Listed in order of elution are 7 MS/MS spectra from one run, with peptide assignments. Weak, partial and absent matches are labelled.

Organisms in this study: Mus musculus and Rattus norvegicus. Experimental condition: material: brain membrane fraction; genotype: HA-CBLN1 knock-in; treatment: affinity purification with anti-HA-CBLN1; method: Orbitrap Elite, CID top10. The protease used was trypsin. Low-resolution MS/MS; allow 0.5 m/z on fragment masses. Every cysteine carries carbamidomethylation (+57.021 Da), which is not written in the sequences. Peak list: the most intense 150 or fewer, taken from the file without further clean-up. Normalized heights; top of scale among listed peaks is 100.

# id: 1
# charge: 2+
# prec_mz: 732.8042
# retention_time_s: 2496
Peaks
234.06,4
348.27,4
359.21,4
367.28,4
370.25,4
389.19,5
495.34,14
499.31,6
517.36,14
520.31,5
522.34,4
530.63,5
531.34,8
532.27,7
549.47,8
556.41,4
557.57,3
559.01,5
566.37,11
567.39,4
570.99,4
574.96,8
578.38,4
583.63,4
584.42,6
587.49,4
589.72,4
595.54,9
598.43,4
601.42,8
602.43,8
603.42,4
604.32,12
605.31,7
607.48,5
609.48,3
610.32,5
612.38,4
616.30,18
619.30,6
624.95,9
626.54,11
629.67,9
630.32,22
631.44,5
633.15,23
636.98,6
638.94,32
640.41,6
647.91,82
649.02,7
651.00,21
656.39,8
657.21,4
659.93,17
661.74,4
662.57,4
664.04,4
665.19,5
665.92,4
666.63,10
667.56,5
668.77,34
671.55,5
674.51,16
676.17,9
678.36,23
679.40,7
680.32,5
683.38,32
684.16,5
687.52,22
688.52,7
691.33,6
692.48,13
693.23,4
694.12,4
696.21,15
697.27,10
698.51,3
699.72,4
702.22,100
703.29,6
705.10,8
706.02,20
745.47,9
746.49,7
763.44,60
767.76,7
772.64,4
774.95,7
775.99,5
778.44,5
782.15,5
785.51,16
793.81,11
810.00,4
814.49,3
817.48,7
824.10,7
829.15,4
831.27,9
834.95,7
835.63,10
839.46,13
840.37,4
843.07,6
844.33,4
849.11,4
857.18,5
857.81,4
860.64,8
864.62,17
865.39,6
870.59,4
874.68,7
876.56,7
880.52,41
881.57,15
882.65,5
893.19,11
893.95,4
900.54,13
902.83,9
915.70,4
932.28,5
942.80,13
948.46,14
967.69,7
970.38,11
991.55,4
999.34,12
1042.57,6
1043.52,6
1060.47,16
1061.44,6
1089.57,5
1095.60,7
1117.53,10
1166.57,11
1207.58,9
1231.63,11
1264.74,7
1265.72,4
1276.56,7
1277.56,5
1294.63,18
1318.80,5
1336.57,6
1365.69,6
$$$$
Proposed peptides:
* VASFCDHMFNSK plus a sodium ion in place of a proton (+21.982 Da), site not determined [90%]
Assignments: y3 (348.27); y4 (495.34); y9++ (604.32); b10++ (616.30); y10-H2O++ (638.94); y10++ (647.91); b11++ (659.93); y11++ (683.38); b6 (702.22); b6 M+1 (703.29); y6 (763.44); b7 (839.46); b7 M+1 (840.37); y7 (900.54); b8 (970.38); y8 (1060.47); y8 M+1 (1061.44); b9 (1117.53); y9 (1207.58); b10 (1231.63); y10-H2O (1276.56); y10 (1294.63); y11 (1365.69)

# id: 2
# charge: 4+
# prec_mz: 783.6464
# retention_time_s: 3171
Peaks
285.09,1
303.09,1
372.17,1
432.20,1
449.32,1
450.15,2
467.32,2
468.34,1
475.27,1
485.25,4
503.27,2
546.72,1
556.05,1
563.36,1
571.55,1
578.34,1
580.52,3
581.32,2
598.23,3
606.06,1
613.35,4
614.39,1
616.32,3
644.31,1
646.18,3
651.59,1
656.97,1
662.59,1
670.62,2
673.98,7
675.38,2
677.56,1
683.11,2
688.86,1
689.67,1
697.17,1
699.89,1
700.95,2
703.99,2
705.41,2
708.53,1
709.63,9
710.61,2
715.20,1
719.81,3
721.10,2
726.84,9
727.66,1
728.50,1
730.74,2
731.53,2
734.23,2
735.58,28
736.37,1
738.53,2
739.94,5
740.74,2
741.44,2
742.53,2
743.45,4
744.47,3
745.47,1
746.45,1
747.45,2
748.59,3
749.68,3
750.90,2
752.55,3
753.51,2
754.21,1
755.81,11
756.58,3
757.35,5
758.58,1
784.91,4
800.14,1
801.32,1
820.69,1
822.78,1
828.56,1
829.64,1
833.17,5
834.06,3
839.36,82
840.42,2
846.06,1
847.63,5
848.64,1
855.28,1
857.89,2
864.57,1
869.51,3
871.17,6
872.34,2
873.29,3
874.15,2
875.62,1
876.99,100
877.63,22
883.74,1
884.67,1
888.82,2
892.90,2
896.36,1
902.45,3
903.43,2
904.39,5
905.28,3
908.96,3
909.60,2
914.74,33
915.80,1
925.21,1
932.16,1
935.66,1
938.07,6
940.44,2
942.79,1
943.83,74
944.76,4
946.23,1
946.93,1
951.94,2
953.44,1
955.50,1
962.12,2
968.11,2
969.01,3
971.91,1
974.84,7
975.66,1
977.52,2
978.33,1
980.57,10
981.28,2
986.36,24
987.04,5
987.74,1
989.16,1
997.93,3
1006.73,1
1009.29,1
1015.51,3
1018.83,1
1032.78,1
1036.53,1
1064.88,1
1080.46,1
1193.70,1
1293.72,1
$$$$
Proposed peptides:
* SSQSLLYSSNQKNYLAWYQQKPGQSPK picked at isotope +1 [95%]
Cleavages seen: 12 of 26
Assignments: b5-H2O (485.25); b5 (503.27); y6 (613.35); y6 M+1 (614.39); b6 (616.32); y12++ (709.63); y18+++ (726.84); y7 (741.44); y19+++ (755.81); y21+++ (839.36); y14++ (847.63); y8 (869.51); y22+++ (876.99); y15++ (904.39); y23+++ (914.74); y24+++ (943.83); b17++ or y25+++ (986.36)

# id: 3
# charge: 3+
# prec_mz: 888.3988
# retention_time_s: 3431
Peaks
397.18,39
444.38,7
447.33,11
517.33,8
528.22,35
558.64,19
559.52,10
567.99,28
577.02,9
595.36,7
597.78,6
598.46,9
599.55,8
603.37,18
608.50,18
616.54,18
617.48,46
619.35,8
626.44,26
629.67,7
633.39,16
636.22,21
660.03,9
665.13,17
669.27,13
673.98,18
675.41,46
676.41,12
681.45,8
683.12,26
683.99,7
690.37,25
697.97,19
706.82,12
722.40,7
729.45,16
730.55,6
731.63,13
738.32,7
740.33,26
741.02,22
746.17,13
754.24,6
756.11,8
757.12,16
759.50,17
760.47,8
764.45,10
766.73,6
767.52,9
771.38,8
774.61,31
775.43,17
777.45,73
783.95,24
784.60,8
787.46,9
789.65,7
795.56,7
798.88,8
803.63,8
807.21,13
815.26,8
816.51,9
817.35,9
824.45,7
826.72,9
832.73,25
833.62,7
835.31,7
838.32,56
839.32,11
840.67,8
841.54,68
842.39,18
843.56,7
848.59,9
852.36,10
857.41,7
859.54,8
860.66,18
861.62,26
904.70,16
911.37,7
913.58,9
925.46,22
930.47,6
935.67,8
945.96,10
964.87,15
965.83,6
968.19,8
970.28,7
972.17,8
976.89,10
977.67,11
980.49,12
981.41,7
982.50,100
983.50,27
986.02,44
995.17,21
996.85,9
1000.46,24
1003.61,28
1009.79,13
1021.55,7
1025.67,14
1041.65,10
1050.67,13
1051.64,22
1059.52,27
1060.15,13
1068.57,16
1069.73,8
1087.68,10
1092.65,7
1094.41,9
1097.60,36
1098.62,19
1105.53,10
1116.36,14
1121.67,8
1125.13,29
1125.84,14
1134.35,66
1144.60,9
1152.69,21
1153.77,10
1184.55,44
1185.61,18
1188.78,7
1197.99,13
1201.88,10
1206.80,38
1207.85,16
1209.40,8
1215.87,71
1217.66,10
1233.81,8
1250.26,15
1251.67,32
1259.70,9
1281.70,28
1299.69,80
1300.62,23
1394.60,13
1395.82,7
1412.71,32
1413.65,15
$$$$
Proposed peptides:
* TEQNYKN(+0.98)TATVLDSDGSYFMYSK [85%]
* anything else [15%]
Cleavages seen: 17 of 22
Assignments: y3 (397.18); y4 (528.22); b10++ (577.02); b11-H2O++ (617.48); b5-NH3 (619.35); b11++ (626.44); b5 (636.22); y5 (675.41); y5 M+1 (676.41); b12++ (683.12); y12++ (706.82); b13++ (740.33); b6 (764.45); b14++ (783.95); y14++ (807.21); y6 (838.32); y6 M+1 (839.32); b15++ (841.54); b17++ (913.58); y7 (925.46); b8 (980.49); b8 M+1 (981.41); y8 (982.50); y8 M+1 (983.50); b18-H2O++ (986.02); b18++ (995.17); b9 (1051.64); b19++ (1068.57); y9 (1097.60); y9 M+1 (1098.62); b20++ (1134.35); b10 (1152.69); b10 M+1 (1153.77); y10 (1184.55); y10 M+1 (1185.61); b21-H2O++ (1206.80); b21++ (1215.87); b11 (1251.67); y22++ (1281.70); y11 (1299.69); y11 M+1 (1300.62); y12 (1412.71); y12 M+1 (1413.65)

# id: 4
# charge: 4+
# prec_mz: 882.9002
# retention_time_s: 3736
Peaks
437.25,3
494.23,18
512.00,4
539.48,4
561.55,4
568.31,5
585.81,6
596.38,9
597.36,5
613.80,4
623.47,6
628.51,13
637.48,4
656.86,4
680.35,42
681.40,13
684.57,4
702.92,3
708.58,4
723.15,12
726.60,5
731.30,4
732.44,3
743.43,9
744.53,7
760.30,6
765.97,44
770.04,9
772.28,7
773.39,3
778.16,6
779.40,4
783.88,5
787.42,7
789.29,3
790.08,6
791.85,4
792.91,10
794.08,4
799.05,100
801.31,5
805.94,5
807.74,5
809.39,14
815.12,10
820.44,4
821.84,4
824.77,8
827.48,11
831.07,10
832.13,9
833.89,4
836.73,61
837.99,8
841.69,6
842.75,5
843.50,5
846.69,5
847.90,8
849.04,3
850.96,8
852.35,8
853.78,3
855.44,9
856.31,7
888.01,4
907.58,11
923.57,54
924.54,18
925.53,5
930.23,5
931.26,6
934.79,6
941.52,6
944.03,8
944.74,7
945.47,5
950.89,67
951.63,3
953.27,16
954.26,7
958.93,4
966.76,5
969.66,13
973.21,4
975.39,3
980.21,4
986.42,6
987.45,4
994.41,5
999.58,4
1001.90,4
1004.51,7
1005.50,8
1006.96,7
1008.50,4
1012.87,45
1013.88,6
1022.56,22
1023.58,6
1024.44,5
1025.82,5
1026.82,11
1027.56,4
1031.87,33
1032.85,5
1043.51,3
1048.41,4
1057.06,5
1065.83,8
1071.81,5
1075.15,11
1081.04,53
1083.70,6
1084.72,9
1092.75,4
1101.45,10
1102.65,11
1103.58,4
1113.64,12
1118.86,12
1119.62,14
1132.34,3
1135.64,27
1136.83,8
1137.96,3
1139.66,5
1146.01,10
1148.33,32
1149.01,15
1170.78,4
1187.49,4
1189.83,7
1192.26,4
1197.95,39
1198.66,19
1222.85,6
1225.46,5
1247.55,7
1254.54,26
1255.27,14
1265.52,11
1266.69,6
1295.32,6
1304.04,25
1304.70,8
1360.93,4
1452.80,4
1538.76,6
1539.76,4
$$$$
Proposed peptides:
* SHHHEPAGETGN(+0.98)GTSGAIYFDQVLVNEGEGFDR [70%]
* anything else [30%]
Assignments: y3 (437.25); y4 (494.23); y5 (623.47); b12++ or b5 (628.51); y6 (680.35); y6 M+1 (681.40); b21+++ (723.15); b22+++ (765.97); b23+++ (799.05); y7 (809.39); b17++ (815.12); b24+++ (836.73); b26+++ (907.58); y8 (923.57); y8 M+1 (924.54); y16++ or b27+++ (950.89); b19++ (953.27); b28+++ (969.66); b29+++ (1012.87); y9 (1022.56); y9 M+1 (1023.58); b20++ (1026.82); b30+++ (1031.87); y10 (1135.64); y10 M+1 (1136.83); b22++ (1148.33); b23++ (1197.95); b24++ (1254.54); b25++ (1304.04)

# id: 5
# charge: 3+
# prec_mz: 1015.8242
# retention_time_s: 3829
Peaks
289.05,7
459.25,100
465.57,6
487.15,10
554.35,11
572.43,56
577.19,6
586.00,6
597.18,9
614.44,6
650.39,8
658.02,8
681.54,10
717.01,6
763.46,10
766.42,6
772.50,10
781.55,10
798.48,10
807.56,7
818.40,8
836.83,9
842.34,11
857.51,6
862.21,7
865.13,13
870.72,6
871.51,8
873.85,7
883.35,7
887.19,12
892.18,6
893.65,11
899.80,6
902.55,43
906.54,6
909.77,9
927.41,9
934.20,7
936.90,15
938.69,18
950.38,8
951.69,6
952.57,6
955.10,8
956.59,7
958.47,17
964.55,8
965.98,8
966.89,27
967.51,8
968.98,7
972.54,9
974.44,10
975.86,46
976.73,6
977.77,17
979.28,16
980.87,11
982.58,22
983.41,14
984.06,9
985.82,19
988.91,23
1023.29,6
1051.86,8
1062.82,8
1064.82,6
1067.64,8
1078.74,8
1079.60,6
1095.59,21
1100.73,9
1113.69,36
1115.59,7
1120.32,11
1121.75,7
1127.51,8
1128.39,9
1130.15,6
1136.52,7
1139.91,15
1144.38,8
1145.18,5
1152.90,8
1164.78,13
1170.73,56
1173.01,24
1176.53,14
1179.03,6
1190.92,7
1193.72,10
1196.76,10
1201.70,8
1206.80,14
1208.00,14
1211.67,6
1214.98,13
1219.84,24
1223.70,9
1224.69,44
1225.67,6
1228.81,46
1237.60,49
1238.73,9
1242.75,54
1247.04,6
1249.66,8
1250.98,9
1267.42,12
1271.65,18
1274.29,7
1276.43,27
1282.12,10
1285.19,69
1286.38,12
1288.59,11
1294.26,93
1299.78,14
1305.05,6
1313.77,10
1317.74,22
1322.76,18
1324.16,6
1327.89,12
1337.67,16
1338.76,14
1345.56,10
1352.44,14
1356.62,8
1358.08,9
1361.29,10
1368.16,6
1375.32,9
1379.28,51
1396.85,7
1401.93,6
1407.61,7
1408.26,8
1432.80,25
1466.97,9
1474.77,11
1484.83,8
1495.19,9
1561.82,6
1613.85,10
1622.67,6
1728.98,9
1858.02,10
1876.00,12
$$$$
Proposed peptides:
* EIETYHNLLEGGQEDFE(-18.01)SSGAGKIGLGGR [45%]
* EIETYHNLLEGGQEDFES(-18.01)SGAGKIGLGGR [35%]
* anything else [20%]
Assignments (first sequence): y5 (459.25); y6 (572.43); y13++ (586.00); y15++ (717.01); y16++ (781.55); b14++ (807.56); b15++ or y18-H2O++ (865.13); y19-H2O++ (893.65); y19++ (902.55); b16++ (938.69); y11 or a8 (972.54); b8-H2O (982.58); b8-H2O M+1 (983.41); b9-H2O (1095.59); b20-H2O++ (1100.73); b9 (1113.69); b22-H2O++ (1164.78); y13 (1170.73); y24-H2O++ (1196.76); b10-H2O (1224.69); b23-H2O++ (1228.81); b23++ (1237.60); b10 (1242.75); a11 (1271.65); b24-H2O++ (1285.19); b24++ (1294.26); b11 or y14-H2O (1299.78); b25-H2O++ (1313.77); y14 (1317.74); b25++ (1322.76); y26++ (1337.67); b12 (1356.62); b26++ (1379.28); y15 (1432.80); b13 (1484.83); y16 (1561.82); b14 (1613.85); b15 or y18-H2O (1728.98); b16 (1876.00)

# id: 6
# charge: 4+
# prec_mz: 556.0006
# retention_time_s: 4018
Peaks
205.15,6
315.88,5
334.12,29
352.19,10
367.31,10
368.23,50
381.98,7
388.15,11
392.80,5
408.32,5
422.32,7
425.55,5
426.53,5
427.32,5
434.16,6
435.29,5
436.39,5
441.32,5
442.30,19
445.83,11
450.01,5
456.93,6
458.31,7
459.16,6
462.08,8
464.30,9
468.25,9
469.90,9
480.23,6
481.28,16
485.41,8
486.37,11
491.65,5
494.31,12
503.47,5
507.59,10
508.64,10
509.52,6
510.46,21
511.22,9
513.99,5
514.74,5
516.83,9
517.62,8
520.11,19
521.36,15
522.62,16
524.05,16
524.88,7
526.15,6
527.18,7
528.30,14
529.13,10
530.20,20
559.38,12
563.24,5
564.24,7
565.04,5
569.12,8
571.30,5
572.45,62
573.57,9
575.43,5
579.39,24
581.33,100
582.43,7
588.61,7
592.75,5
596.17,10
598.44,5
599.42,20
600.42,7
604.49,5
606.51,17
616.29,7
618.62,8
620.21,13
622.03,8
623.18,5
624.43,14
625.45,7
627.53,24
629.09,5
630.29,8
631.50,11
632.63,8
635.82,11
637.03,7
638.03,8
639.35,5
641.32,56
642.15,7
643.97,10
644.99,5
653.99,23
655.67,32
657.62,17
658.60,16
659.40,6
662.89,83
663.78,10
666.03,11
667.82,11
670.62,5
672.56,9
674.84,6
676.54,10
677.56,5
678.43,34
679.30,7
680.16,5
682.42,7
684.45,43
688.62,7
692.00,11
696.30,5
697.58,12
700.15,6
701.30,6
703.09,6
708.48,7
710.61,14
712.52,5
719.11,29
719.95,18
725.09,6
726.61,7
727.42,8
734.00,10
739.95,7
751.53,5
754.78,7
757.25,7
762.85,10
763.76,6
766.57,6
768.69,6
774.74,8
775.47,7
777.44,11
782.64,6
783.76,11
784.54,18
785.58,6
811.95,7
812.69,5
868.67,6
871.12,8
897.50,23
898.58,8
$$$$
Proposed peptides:
* GLEWIGQIYPGDGDTNYNGK + an aluminium ion in place of three protons (+23.958 Da) (site open) [40%]
* anything else [60%]
Assignments: b4-H2O (468.25); y4 (481.28); b4 (486.37); y11-H2O++ (572.45); b10++ (579.39); y11++ (581.33); b5 (599.42); b5 M+1 (600.42); y12++ (662.89); y6 (696.30); b7 (784.54); b7 M+1 (785.58); b8 (897.50); b8 M+1 (898.58)

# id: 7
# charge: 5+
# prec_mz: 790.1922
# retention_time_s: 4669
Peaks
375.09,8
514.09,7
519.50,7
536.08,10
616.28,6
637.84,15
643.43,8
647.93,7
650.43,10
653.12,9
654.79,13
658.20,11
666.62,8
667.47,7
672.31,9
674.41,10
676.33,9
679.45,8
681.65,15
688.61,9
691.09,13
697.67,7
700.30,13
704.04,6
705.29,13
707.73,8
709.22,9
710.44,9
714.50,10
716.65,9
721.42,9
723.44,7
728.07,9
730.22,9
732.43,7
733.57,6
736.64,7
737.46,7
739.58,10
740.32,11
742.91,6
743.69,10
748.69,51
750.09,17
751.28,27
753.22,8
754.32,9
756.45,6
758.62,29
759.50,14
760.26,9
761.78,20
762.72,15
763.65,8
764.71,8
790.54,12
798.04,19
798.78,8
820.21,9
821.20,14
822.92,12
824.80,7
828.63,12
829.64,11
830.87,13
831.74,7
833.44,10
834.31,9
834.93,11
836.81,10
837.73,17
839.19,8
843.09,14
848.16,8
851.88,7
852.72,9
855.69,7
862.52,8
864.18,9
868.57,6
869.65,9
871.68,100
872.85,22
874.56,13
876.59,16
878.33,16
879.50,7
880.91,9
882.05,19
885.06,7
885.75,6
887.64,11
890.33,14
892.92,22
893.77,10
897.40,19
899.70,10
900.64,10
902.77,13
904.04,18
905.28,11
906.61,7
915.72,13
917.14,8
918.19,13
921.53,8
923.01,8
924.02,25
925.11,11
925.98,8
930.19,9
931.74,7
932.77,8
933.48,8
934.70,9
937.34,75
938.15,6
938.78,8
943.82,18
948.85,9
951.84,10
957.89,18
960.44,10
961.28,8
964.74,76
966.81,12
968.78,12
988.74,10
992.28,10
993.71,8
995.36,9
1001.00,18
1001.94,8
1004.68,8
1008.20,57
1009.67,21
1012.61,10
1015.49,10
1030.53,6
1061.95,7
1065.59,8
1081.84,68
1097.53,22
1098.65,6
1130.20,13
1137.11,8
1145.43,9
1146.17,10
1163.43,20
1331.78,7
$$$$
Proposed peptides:
* VTCVVVDISKDDPEVQFSWFVDDVEVHTAQTKPR picked at isotope +1 [70%]
* anything else [30%]
Assignments: y6 (700.30); y13++ (748.69); y15++ (871.68); y16++ (964.74); y17++ (1008.20); y18++ (1081.84); b12 (1331.78)